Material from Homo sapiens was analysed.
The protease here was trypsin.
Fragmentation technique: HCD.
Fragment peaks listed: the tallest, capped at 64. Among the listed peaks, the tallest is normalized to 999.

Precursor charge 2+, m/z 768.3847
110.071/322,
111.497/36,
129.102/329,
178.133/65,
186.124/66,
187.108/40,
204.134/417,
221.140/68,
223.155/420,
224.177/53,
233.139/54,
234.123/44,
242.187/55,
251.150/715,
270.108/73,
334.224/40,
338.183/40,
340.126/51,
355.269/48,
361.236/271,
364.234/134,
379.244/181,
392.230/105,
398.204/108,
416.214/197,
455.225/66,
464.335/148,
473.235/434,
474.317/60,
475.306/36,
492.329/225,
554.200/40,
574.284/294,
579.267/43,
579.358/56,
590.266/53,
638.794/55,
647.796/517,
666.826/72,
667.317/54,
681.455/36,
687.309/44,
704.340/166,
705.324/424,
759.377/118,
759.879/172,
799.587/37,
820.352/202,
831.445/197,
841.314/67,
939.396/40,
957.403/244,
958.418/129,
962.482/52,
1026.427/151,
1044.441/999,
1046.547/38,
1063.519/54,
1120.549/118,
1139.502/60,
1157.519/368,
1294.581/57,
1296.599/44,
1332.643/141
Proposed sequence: KLHISHDMTGPDGK [99%]
Formula: C65H106N20O21S; Share of listed intensity explained: 90%; Measured neutral mass: 1534.755 Da
Assignments:
- y2+, 204.134
- y4+, 416.214
- y5+, 473.235
- y6+, 574.284
- y7+, 705.324
- y8+, 820.352
- y9+, 957.403
- y10+, 1044.441
- y11+, 1157.519
- y11++, 579.267
- y12+, 1294.581
- y12++, 647.796
- y13++, 704.340
- b2+, 242.187
- b3+, 379.244
- b4+, 492.329
- b5+, 579.358
- b7+, 831.445
- b8+, 962.482
- b9+, 1063.519
- b10+, 1120.549
- b12+, 1332.643
- b12++, 666.826
- y1-H2O+, 129.102
- y2-H2O+, 186.124
- y2-NH3+, 187.108
- y4-H2O+, 398.204
- y5-H2O+, 455.225
- y7-H2O+, 687.309
- y9-H2O+, 939.396
- y10-H2O+, 1026.427
- y11-H2O+, 1139.502
- y12-H2O++, 638.794
- b2-H2O+, 224.177
- b3-H2O+, 361.236
- b4-H2O+, 474.317
- b4-NH3+, 475.306
- a4+, 464.335
- precursor-H2O++, 759.377
- precursor-NH3++, 759.879
- internal LH-CO, 223.155
- internal LH, 251.150
- internal GPD, 270.108
- internal HIS, 338.183
- internal SHD, 340.126
- internal LHI, 364.234
- H immonium, 110.071